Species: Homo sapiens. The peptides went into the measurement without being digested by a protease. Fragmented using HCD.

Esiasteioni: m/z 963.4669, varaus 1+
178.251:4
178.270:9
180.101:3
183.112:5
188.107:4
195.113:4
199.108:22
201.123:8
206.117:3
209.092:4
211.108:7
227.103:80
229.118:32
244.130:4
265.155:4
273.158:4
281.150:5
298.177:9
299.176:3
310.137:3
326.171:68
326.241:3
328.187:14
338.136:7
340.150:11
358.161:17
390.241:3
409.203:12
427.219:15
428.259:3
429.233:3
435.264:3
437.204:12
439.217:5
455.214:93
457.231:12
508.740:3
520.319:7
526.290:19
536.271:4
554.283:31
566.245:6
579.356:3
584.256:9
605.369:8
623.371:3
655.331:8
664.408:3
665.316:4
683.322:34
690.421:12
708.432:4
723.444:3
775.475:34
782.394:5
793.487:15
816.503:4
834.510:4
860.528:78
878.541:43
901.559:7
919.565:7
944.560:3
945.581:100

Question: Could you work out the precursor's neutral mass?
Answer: Using (m/z − 1.00728) × 1, the mass is 962.460 Da.

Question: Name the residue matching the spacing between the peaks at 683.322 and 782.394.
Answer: A residue mass of 99.068, that of valine (V), matches the observed gap of 99.072.

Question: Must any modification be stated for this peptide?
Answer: No.

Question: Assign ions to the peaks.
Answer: a2 199.108, b2 227.103, y2 281.150, a3 298.177, b3 326.171, int. VEV 328.187, int. EVE-H2O 340.150, int. EVE 358.161, a4 427.219, b4-H2O 437.204, b4 455.214, int. EVEV 457.231, a5 526.290, b5-H2O 536.271, b5 554.283, a6 655.331, b6-H2O 665.316, b6 683.322, b7 782.394

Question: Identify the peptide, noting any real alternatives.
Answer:
  PEVEVEVY, probability 0.99

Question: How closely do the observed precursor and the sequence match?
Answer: Theoretical m/z 963.4670; mass error -0.1 ppm.